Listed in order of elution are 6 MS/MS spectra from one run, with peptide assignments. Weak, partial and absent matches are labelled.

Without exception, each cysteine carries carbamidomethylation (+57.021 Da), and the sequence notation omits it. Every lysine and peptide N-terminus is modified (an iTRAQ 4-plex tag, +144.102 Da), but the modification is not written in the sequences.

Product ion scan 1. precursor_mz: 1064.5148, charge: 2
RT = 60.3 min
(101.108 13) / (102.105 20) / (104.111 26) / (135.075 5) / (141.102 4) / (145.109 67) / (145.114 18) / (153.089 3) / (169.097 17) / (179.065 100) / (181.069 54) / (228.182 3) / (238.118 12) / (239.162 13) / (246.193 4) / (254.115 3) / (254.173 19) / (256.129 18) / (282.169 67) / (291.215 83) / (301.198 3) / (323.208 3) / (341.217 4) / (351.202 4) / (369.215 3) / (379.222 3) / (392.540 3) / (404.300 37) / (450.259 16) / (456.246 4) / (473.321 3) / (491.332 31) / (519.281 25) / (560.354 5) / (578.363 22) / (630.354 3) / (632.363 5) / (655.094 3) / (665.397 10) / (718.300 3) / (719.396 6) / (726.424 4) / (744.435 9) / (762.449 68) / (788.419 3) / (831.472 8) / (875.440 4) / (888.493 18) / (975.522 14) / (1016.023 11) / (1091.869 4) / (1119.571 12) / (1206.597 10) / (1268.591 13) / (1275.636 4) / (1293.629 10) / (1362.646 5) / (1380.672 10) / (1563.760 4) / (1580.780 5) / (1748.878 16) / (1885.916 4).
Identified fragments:
* 291.215 = y1
* 404.300 = y2
* 491.332 = y3
* 578.363 = y4
* 665.397 = y5
* 762.449 = y6
* 282.169 = b1
* 379.222 = b2
* 450.259 = b3
* 473.321 = y3-H2O
* 560.354 = y4-H2O
* 744.435 = y6-H2O
* 831.472 = y7-H3PO4
* 888.493 = y8-H3PO4
* 975.522 = y9-H3PO4
* 1119.571 = y11-H3PO4
* 1380.672 = y14-H3PO4
* 1580.780 = y16-H3PO4
* 1748.878 = y18-H3PO4
* 519.281 = b4-H2O
* 632.363 = b5-H2O
* 719.396 = b6-H2O
* 1268.591 = b13-H3PO4
* 254.173 = a1
* 141.102 = internal-PA-CO
* 169.097 = internal-PA
* 238.118 = internal-PAS-H2O
* 256.129 = internal-PAS
* 369.215 = internal-PASL
* 456.246 = internal-PASLS
* 145.109 = tag ion
Suggested sequence: HPASLSSSGSSGS[+79.9663]PSSSIK
Confidence: 99%
Close rivals: n/a
Formula: C79[13C]6H143N24[15N]2O35P
Bonds covered: 9 of 18
Protein's organism: Mus musculus
Observed mass: 2127.015 Da
Order taken from the database: S4-S13

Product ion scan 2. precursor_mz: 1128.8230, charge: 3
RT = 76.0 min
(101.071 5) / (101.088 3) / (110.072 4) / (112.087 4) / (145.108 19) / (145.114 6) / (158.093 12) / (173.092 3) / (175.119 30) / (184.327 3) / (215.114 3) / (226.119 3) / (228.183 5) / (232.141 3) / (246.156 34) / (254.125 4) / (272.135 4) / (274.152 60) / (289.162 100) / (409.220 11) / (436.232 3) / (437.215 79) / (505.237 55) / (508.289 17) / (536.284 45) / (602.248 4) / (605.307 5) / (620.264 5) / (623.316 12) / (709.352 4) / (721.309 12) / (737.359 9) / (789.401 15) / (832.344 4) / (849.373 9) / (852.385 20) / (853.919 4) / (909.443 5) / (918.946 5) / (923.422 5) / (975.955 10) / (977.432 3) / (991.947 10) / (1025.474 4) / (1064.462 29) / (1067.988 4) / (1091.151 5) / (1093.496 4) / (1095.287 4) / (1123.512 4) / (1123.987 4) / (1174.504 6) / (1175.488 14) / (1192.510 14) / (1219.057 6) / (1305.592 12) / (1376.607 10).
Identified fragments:
* 175.119 = y1
* 232.141 = y2
* 289.162 = y3
* 505.237 = y5
* 620.264 = y6
* 721.309 = y7
* 849.373 = y8
* 977.432 = y9
* 1064.462 = y10
* 1192.510 = y11
* 1305.592 = y12
* 789.401 = y13(2+)
* 853.919 = y14(2+)
* 975.955 = y16(2+)
* 274.152 = b1
* 437.215 = b2
* 536.284 = b3
* 623.316 = b4
* 737.359 = b5
* 852.385 = b6
* 923.422 = b7
* 158.093 = y1-NH3
* 215.114 = y2-NH3
* 272.135 = y3-NH3
* 602.248 = y6-H2O
* 832.344 = y8-NH3
* 1174.504 = y11-H2O
* 1175.488 = y11-NH3
* 909.443 = y15-H2O(2+)
* 1067.988 = y18-H3PO4(2+)
* 605.307 = b4-H2O
* 246.156 = a1
* 409.220 = a2
* 508.289 = a3
* 173.092 = internal-AT
* 101.071 = immonium Q
* 112.087 = immonium R-NH3
* 145.108 = tag ion
Suggested sequence: EYVSNDATQS[+79.9663]DDEEKLQSQQTDTDGGR
Confidence: 75%
Close rivals: EYVSNDAT[+79.9663]QSDDEEKLQSQQTDTDGGR, probability 25%
Protein's organism: Mus musculus
Observed mass: 3383.447 Da

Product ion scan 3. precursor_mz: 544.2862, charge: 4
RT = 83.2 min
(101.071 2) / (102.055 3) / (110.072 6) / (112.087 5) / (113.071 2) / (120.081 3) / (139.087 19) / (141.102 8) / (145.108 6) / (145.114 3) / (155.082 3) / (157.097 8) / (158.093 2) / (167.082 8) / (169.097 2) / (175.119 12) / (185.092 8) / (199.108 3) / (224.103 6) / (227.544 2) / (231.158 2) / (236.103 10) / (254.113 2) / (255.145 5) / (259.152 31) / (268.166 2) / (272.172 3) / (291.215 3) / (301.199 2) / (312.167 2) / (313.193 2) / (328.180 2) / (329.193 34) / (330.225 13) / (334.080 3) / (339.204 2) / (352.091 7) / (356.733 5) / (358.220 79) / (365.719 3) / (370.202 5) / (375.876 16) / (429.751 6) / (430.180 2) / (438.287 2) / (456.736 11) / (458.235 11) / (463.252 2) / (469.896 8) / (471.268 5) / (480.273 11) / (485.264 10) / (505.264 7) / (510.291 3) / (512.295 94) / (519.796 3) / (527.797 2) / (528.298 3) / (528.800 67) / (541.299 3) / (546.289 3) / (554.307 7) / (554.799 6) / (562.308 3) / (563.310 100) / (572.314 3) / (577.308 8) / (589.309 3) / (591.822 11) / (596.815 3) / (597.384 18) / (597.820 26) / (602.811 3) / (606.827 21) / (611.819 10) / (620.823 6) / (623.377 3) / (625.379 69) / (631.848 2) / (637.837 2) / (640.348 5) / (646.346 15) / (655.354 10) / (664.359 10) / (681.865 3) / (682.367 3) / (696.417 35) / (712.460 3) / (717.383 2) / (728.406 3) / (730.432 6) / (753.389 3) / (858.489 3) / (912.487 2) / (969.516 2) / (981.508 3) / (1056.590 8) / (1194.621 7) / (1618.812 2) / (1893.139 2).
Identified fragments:
* 175.119 = y1
* 272.172 = y2
* 329.193 = y3
* 458.235 = y4
* 730.432 = y5
* 365.719 = y5(2+)
* 858.489 = y6
* 429.751 = y6(2+)
* 480.273 = y7(2+)
* 1056.590 = y8
* 528.800 = y8(2+)
* 469.896 = y11(3+)
* 259.152 = b1
* 358.220 = b2
* 512.295 = b4
* 625.379 = b5
* 696.417 = b6
* 158.093 = y1-NH3
* 255.145 = y2-NH3
* 312.167 = y3-NH3
* 471.268 = y7-H2O(2+)
* 563.310 = y9-H3PO4(2+)
* 606.827 = y10-H3PO4(2+)
* 655.354 = y11-H3PO4(2+)
* 231.158 = a1
* 330.225 = a2
* 597.384 = a5
* 519.796 = p-H3PO4(4+)
* 141.102 = internal-AP-CO
* 155.082 = internal-PG
* 157.097 = internal-PS-CO
* 167.082 = internal-PS-H2O
* 169.097 = internal-AP
* 185.092 = internal-PS
* 199.108 = internal-PT
* 268.166 = internal-PGL
* 334.080 = internal-PSS[+79.9663]-H2O
* 339.204 = internal-PGLA
* 352.091 = internal-PSS[+79.9663]
* 728.406 = internal-PTQKE
* 101.071 = immonium Q
* 102.055 = immonium E
* 112.087 = immonium R-NH3
* 145.108 = tag ion
Suggested sequence: NVPGLAAPSS[+79.9663]PTQKEGPR
Confidence: 85%
Close rivals: NVPGLAAPS[+79.9663]SPTQKEGPR, probability 15%
Formula: C85[13C]6H153N26[15N]2O31P
Bonds covered: 14 of 17
Protein's organism: Mus musculus
Observed mass: 2173.116 Da
Order taken from the database: P3-G4, P8-S10

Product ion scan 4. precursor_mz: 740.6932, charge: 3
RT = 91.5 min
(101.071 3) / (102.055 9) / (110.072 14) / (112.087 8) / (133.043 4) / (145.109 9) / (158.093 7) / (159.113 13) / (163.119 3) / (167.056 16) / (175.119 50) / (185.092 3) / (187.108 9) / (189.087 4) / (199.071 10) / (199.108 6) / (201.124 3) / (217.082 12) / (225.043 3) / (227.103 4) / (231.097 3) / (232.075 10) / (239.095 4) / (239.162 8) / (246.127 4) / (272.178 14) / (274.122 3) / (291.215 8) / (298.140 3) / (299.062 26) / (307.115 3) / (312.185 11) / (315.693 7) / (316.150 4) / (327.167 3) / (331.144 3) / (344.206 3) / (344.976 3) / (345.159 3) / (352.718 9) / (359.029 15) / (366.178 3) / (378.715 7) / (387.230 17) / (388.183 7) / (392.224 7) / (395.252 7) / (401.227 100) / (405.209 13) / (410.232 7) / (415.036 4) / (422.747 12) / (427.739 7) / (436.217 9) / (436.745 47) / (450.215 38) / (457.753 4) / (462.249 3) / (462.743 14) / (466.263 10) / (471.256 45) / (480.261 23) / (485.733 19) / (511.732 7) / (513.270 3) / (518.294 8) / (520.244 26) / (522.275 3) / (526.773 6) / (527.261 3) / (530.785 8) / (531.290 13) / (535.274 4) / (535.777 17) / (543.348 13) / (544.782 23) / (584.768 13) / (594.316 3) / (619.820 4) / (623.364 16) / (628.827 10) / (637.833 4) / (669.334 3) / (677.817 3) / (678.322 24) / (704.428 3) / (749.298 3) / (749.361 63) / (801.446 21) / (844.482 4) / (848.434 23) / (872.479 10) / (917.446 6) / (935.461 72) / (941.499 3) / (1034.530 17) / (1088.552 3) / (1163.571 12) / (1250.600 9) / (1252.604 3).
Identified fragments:
* 175.119 = y1
* 405.209 = y3
* 518.294 = y4
* 678.322 = y5
* 749.361 = y6
* 848.434 = y7
* 935.461 = y8
* 1034.530 = y9
* 1163.571 = y10
* 1250.600 = y11
* 450.215 = b6(2+)
* 485.733 = b7(2+)
* 158.093 = y1-NH3
* 388.183 = y3-NH3
* 366.178 = y6-H2O(2+)
* 917.446 = y8-H2O
* 543.348 = b3-H3PO4
* 272.178 = b3-H3PO4(2+)
* 315.693 = b4-H3PO4(2+)
* 344.206 = b5-H3PO4(2+)
* 801.446 = b6-H3PO4
* 401.227 = b6-H3PO4(2+)
* 872.479 = b7-H3PO4
* 436.745 = b7-H3PO4(2+)
* 480.261 = b8-H3PO4(2+)
* 520.244 = b8-H2O(2+)
* 1088.552 = b9-H3PO4
* 544.782 = b9-H3PO4(2+)
* 584.768 = b9-H2O(2+)
* 594.316 = b10-H3PO4(2+)
* 637.833 = b11-H3PO4(2+)
* 677.817 = b11-H2O(2+)
* 159.113 = internal-VS-CO
* 187.108 = internal-VS
* 189.087 = internal-SE-CO
* 199.071 = internal-SE-H2O
* 217.082 = internal-SE
* 231.097 = internal-TE
* 232.075 = internal-AC
* 246.127 = internal-CL-CO
* 274.122 = internal-CL
* 298.140 = internal-SEV-H2O
* 316.150 = internal-SEV
* 331.144 = internal-VAC
* 345.159 = internal-ACL
* 102.055 = immonium E
* 112.087 = immonium R-NH3
* 133.043 = immonium C(cam)
* 145.109 = tag ion
Suggested sequence: KGS[+79.9663]SGNASEVSVACLTER
Confidence: 95%
Close rivals: KGSS[+79.9663]GNASEVSVACLTER, probability 5%
Formula: C81[13C]6H151N26[15N]2O35PS
Bonds covered: 11 of 17
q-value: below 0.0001
Protein's organism: Mus musculus
Observed mass: 2219.058 Da
Order taken from the database: K1-N6, T16-E17

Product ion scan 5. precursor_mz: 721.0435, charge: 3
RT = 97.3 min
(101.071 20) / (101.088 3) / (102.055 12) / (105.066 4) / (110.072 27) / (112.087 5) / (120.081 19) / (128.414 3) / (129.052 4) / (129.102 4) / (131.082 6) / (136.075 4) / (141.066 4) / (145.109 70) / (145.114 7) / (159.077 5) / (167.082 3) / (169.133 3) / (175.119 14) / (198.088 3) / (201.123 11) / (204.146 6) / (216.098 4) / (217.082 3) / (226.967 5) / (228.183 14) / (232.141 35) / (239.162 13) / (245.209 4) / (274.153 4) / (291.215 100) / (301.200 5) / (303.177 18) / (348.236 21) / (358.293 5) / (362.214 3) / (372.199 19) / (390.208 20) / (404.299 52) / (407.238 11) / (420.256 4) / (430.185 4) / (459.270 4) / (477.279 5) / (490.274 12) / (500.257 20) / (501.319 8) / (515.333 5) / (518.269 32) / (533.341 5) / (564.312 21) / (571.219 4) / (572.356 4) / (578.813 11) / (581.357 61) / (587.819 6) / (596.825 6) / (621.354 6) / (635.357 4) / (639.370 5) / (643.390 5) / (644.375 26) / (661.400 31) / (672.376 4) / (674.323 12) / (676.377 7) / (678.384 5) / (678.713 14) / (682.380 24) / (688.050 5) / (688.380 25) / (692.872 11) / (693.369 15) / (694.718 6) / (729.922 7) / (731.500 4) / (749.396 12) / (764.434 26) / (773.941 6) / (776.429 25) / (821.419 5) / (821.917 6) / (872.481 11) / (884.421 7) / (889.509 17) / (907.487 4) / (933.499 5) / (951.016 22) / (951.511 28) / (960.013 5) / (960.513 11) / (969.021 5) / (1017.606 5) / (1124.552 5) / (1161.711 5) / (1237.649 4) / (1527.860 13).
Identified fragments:
* 291.215 = y1
* 404.299 = y2
* 533.341 = y3
* 661.400 = y4
* 776.429 = y5
* 889.509 = y6
* 1161.711 = y7
* 581.357 = y7(2+)
* 232.141 = b1
* 303.177 = b2
* 390.208 = b3
* 518.269 = b4
* 515.333 = y3-H2O
* 643.390 = y4-H2O
* 644.375 = y4-NH3
* 872.481 = y6-NH3
* 572.356 = y7-H2O(2+)
* 729.922 = y10-H3PO4(2+)
* 372.199 = b3-H2O
* 500.257 = b4-H2O
* 674.323 = b6-H3PO4
* 587.819 = b9-H3PO4(2+)
* 204.146 = a1
* 362.214 = a3
* 490.274 = a4
* 688.380 = p-H3PO4(3+)
* 131.082 = internal-AS-CO
* 141.066 = internal-AS-H2O
* 159.077 = internal-AS
* 198.088 = internal-SQ-H2O
* 216.098 = internal-SQ
* 501.319 = internal-LDK
* 101.071 = immonium Q
* 102.055 = immonium E
* 145.109 = tag ion
Suggested sequence: SASQSS[+79.9663]LDKLDQELK
Confidence: 85%
Close rivals: SASQS[+79.9663]SLDKLDQELK, probability 10%
Formula: C80[13C]9H154N22[15N]3O34P
Bonds covered: 11 of 14
Protein's organism: Mus musculus
Observed mass: 2160.109 Da
Order taken from the database: S5-D8

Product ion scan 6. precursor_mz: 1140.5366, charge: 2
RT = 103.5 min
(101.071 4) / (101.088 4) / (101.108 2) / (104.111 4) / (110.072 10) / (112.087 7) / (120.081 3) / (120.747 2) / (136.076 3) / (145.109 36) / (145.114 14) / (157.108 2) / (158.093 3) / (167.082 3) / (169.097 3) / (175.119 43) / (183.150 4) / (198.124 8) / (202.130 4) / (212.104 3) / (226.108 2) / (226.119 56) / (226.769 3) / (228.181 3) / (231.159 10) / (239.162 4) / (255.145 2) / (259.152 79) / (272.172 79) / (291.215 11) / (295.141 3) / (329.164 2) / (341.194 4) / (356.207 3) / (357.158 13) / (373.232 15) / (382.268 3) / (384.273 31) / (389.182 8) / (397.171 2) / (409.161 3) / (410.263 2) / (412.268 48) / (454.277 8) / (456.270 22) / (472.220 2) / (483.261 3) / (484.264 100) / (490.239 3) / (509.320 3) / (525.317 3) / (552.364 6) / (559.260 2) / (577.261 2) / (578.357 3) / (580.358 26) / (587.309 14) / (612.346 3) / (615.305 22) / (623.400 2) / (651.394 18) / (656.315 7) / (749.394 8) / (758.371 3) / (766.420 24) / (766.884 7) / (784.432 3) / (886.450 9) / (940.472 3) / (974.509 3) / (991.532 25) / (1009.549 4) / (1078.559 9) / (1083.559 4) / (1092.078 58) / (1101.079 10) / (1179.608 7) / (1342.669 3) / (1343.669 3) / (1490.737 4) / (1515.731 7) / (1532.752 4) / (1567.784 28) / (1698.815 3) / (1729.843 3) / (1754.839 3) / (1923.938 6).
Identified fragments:
* 175.119 = y1
* 272.172 = y2
* 259.152 = b1
* 356.207 = b2
* 484.264 = b3
* 615.305 = b4
* 157.108 = y1-H2O
* 158.093 = y1-NH3
* 255.145 = y2-NH3
* 341.194 = y3-H3PO4
* 454.277 = y4-H3PO4
* 525.317 = y5-H3PO4
* 612.346 = y6-H3PO4
* 766.420 = y8-H3PO4
* 991.532 = y10-H3PO4
* 1078.559 = y11-H3PO4
* 1179.608 = y12-H3PO4
* 1342.669 = y13-H3PO4
* 1567.784 = y15-H3PO4
* 1698.815 = y16-H3PO4
* 1923.938 = y18-H3PO4
* 231.159 = a1
* 456.270 = a3
* 587.309 = a4
* 198.124 = internal-PQ-CO
* 226.119 = internal-PQ
* 357.158 = internal-PQM
* 389.182 = internal-PQY
* 577.261 = internal-PQYTS
* 101.071 = immonium Q
* 112.087 = immonium R-NH3
* 136.076 = immonium Y
* 145.109 = tag ion
* 1343.669 = y13-H3PO4 isotope
Suggested sequence: NPQMPQYTSPQPGSALS[+79.9663]PR
Confidence: 99%
Close rivals: n/a
Formula: C92[13C]3H151N27[15N]O33PS
Bonds covered: 6 of 18
Protein's organism: Mus musculus
Observed mass: 2279.059 Da
Order taken from the database: P5-S17

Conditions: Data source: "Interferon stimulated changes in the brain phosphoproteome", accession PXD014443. The specimen is from Mus musculus. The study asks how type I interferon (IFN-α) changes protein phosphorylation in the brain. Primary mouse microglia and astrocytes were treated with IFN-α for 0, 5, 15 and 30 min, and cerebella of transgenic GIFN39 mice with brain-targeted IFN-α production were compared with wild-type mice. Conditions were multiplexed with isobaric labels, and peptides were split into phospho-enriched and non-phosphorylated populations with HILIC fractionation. The sample: material: primary astrocytes; extract: singly phosphorylated peptides; fraction: 2. Digestion protease: trypsin. The spectra were recorded on Q Exactive.